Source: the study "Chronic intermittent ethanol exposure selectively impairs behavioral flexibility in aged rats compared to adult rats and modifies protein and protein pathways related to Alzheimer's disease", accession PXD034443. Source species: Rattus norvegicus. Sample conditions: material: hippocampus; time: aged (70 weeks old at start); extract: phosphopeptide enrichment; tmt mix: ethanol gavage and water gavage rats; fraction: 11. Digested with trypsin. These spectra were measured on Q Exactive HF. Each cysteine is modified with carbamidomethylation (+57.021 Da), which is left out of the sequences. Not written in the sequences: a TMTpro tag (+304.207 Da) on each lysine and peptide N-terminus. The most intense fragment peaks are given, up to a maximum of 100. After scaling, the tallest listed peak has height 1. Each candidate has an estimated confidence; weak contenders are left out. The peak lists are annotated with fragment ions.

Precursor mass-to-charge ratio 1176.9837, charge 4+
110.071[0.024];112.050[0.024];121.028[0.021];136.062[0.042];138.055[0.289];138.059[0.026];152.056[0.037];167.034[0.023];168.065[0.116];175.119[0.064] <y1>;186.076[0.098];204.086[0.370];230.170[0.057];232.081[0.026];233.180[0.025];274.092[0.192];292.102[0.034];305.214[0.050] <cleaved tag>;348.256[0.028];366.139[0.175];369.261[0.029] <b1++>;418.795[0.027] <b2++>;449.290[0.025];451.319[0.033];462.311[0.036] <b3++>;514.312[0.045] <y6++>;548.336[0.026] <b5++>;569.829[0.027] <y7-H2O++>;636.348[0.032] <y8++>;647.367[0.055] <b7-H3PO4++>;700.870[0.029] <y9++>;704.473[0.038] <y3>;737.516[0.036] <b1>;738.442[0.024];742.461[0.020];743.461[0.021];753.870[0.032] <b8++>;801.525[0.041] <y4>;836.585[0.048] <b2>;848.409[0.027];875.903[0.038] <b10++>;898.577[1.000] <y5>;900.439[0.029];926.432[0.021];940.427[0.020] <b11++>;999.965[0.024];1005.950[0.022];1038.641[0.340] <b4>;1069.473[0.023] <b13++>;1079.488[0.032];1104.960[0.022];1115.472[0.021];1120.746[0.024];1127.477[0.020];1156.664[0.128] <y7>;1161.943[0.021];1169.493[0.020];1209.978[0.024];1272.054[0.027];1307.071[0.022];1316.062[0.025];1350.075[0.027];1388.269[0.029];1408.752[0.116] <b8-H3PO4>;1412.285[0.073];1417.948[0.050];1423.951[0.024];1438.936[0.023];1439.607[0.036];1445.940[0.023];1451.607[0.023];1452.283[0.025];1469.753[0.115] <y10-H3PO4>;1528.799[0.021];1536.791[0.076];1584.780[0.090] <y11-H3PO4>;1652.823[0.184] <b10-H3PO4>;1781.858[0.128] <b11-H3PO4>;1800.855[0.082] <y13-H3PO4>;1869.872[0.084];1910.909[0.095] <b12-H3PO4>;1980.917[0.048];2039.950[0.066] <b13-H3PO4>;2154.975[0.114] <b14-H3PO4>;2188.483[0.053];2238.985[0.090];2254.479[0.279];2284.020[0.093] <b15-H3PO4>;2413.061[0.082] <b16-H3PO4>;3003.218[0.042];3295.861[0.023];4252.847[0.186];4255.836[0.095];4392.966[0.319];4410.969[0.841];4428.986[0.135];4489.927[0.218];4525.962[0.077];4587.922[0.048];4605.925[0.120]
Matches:
1) KVSDGS[Phospho]EDEDEEEDEEES[Phospho]SEDS[Phospho]EDEEPPPKR: 95%
Mods: phosphorylation on S6, phosphorylation on S18 and phosphorylation on S22 | Precursor mass error: +0.5 ppm | Bond coverage: 17 of 30 | Protein match: Heterochromatin protein 1-binding protein 3 (Hp1bp3, Q6P747) | Residues: 424-454 | Protein's organism: Rattus norvegicus | Neutral mass: 4703.906 Da